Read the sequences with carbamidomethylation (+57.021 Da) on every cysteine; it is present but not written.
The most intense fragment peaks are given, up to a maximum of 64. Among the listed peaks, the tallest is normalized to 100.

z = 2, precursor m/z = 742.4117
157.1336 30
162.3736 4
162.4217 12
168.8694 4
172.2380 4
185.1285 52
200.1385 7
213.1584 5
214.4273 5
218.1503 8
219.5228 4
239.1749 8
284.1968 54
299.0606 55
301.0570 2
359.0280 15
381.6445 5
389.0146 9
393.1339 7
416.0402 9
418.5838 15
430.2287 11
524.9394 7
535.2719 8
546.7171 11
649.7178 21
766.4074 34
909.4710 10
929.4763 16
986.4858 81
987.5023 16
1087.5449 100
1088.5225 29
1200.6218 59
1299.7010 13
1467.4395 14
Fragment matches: {"157.13": "a2", "185.13": "b2", "213.16": "internal-LV", "284.20": "b3", "535.27": "y10-H2O^2", "766.41": "y7", "929.48": "y8", "986.49": "y9", "1087.54": "y10", "1200.62": "y11", "1299.70": "y12"}
Ranked matches:
1. ALVLTGYGGYDKVK (prob. 90%)
Formula: C69H110N16O20
Calculated monoisotopic mass: 1482.8082 Da
Precursor error: +0.4 ppm
Bonds covered: 6 of 13
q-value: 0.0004
Observed mass: 1482.809 Da

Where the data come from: The specimen is from Carassius carassius. Sample details: material: brain; extract: phosphopeptides (TiO2 enrichment). For digestion, trypsin was used. Instrument = Q Exactive.